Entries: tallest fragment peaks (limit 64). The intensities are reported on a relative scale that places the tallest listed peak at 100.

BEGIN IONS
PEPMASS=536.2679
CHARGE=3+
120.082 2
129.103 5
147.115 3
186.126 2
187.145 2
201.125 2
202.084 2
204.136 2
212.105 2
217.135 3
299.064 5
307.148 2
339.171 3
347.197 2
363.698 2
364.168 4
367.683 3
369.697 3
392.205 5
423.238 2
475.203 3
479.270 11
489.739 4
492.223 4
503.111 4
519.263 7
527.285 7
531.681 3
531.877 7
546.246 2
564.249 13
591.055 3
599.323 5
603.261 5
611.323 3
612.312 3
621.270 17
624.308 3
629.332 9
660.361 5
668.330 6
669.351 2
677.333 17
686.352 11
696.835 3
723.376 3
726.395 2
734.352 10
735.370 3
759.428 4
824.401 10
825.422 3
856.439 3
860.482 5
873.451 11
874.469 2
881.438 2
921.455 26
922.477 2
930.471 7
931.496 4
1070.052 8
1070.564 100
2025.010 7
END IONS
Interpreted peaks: 147.115 y1 +K; 307.148 y2 +C[Carbamidomethyl]; 564.249 y4 +EQ; 677.333 y5 +I; 339.171 y5++; 824.401 y6 +F; 921.455 y7 +P; 186.126 b2 +GK; 599.323 b5 +LE[Carbamidomethyl]N; 686.352 b6 +S; 392.205 b7++ +P; 930.471 b8 +F; 129.103 y1-H2O; 546.246 y4-H2O; 668.330 b6-H2O; 120.082 imm F
Best match: GKLE[Carbamidomethyl]NSPFIEQC[Carbamidomethyl]K
Match probability: 45%
Runners-up: [Carbamidomethyl]-GKLENSPFIEQC[Carbamidomethyl]K (confidence 10%); GK[Carbamidomethyl]LENSPFIEQC[Carbamidomethyl]K (confidence 5%)
The site of the modification is ambiguous.

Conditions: Origin (species): Diplonema papillatum. Conditions of this sample: strain: ATCC 50162; material: cells; medium: ocean salt medium with 1% horse serum and 0.04% yeast extract; time: late exponential phase. Protease: trypsin. Recorded on LTQ Orbitrap Elite. Peaks come from MaxQuant's processed lists, in which most multiply charged fragments are given as 1+.